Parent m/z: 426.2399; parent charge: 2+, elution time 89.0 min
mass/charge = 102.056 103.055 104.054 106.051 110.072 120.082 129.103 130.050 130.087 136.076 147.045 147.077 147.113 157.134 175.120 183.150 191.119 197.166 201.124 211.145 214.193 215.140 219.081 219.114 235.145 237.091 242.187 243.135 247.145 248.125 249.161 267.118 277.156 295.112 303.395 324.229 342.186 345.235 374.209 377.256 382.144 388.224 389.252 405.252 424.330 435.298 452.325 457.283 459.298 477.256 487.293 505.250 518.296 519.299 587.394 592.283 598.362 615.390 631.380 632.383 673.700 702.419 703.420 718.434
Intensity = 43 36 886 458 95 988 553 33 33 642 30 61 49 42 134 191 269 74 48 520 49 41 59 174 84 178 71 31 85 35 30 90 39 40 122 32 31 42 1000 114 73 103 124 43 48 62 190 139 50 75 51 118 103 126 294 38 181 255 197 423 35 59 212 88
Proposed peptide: KLPLYMS, 95%
Calculated monoisotopic mass: 850.4623 Da
Cleavages seen: 4 of 6
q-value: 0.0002
Order not fixed by the main ion series: K1-L2, P3-L4
Ion assignments:
- immonium M, 104.054
- y1, 106.051
- immonium Y, 136.076
- a2, 214.193
- y2-H2O, 219.081
- y2, 237.091
- b2, 242.187
- int(LPL), 324.229
- int(PLY), 374.209
- y3-H2O, 382.144
- a4, 424.330
- b4-NH3, 435.298
- b4, 452.325
- int(LPLY), 487.293
- int(PLYM), 505.250
- a5, 587.394
- y5-H2O, 592.283
- b5-NH3, 598.362
- b5, 615.390

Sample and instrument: The sample originates from Drosophila melanogaster. Proteolysis was carried out with trypsin. Method used for fragmentation: HCD.